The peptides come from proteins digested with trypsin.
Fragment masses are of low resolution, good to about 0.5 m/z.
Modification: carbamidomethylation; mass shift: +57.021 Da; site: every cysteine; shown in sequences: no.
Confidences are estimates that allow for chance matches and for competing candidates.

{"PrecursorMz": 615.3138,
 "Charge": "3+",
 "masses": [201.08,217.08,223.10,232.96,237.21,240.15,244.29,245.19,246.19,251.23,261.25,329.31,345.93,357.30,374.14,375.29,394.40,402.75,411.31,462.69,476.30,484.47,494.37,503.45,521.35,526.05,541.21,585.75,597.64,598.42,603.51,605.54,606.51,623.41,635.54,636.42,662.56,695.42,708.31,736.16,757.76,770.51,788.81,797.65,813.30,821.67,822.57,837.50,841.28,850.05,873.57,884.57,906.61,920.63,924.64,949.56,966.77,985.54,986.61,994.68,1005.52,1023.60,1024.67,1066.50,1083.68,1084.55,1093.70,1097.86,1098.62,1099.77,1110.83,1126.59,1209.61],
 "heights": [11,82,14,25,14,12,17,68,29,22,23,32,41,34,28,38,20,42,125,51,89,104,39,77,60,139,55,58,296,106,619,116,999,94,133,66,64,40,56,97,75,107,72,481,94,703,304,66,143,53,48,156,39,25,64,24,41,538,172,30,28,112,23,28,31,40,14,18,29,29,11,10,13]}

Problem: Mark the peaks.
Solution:
y4 521.35
y5 635.54
y6 821.67
y7 920.63
y13(2+) 797.65
y14(2+) 841.28
b2 251.23
b7 837.50
b8 924.64
b9 1023.60
b10(2+) 605.54
b11(2+) 662.56
b12(2+) 736.16
b8-H2O 906.61
y5 M+1 636.42
y6 M+1 822.57
b9 M+1 1024.67

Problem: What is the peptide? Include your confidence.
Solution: YSTEKVESVWNFINK
How sure: 0.99
Next best: -

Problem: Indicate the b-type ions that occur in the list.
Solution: b2, b7, b8, b9, b10, b11 and b12.

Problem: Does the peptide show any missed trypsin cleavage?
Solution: 1 (after K5).

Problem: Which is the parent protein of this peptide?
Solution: Valine--tRNA ligase (valS, A6QHJ8), residues 559 to 573.